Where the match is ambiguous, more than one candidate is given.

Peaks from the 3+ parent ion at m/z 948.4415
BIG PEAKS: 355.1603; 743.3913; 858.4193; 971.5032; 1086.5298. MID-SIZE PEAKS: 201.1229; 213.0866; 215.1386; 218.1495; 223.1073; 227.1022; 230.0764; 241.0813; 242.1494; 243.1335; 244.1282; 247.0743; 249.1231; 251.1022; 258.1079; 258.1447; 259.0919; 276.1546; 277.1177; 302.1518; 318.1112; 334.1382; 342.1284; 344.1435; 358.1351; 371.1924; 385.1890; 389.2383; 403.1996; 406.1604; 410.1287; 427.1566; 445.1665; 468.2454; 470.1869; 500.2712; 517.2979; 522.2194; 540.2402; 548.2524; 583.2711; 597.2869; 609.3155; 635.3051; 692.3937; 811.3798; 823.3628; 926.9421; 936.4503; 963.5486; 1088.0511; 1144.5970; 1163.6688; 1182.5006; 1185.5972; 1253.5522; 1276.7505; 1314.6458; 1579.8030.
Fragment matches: [(276.15, "y2 +EK"), (389.24, "y3 +I"), (517.30, "y4 +Q"), (743.39, "y6 +PE"), (858.42, "y7 +D"), (971.50, "y8 +I"), (1086.53, "y9 +D"), (1185.60, "y10 +V"), (1314.65, "y11 +E"), (302.15, "b3 +GML"), (403.20, "b4 +T"), (823.36, "b7 +YQE"), (936.45, "b8 +I"), (1253.55, "b11 +MDA"), (258.14, "y2-H2O"), (500.27, "y4-NH3"), (385.19, "b4-H2O"), (548.25, "b5-H2O"), (213.09, "int. DP"), (215.14, "int. LT"), (227.10, "int. PE"), (241.08, "int. EE-H2O"), (242.15, "int. QI"), (243.13, "int. EI"), (247.07, "int. MD"), (249.12, "int. FE-CO"), (258.11, "int. QE"), (259.09, "int. EE"), (277.12, "int. FE"), (318.11, "int. MDA"), (334.14, "int. DAF"), (342.13, "int. DPE"), (344.14, "int. EVD"), (355.16, "int. PEQ"), (371.19, "int. QEI"), (406.16, "int. FEE"), (468.25, "int. PEQI"), (470.19, "int. DPEQ"), (522.22, "int. TYQE"), (597.29, "int. PEQIE")]
Top candidate: GMLTYQEIMDAFEEVDIDPEQIEK
Conf.: 0.99
Other candidates: none in contention
Modified residues: none; Chemical formula: C124H191N27O45S2; Monoisotopic mass: 2842.2929 Da; Precursor mass error: +3.4 ppm; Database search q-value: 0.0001; Protein match: RNA polymerase sigma factor SigA (sigA, A3DDV0)

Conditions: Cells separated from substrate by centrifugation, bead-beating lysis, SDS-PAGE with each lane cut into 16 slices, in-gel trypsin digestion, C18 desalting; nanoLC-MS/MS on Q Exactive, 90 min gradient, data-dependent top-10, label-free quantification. Sample conditions: organism: SEM1b microbial consortium (Ruminiclostridium thermocellum, Coprothermobacter proteolyticus, Methanothermobacter thermautotrophicus and others); material: cells from culture; medium: spruce cellulose medium; time: 18 h. Peptides were generated by digestion with trypsin. MS2 spectra: HCD, acquired on Q Exactive.